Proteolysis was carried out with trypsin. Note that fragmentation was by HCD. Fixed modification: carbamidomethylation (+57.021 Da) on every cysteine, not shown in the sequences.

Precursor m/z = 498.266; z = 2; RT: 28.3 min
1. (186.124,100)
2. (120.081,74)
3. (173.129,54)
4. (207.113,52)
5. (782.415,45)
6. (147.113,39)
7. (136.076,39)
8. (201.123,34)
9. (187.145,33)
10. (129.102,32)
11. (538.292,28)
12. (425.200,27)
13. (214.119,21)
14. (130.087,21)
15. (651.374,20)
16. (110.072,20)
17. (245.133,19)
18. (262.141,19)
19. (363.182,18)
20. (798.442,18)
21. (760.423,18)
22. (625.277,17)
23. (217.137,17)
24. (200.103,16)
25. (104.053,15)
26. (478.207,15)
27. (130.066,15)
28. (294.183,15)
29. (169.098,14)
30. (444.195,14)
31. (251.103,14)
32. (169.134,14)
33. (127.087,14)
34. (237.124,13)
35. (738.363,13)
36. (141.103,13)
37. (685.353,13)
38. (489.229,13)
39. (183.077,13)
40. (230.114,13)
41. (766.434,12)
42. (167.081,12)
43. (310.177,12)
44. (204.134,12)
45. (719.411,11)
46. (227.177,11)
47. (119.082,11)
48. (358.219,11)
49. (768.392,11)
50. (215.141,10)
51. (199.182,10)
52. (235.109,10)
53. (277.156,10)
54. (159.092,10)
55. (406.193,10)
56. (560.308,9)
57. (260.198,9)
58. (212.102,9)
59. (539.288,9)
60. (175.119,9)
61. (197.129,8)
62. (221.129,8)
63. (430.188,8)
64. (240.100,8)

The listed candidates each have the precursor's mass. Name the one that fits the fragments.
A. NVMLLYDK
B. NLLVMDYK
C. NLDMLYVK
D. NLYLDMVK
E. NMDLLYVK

Choose A, NVMLLYDK. Matched b and y ions: 7 for A, 4 for B, 2 for C, 2 for D and 1 for E.

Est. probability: 99%
Matched peaks: 147.113 -> y1 | 262.141 -> y2 | 425.200 -> y3 | 538.292 -> y4 | 651.374 -> y5 | 782.415 -> y6 | 214.119 -> b2 | 129.102 -> y1-H2O | 130.087 -> y1-NH3 | 186.124 -> a2 | 358.219 -> internal MLL | 104.053 -> immonium M | 136.076 -> immonium Y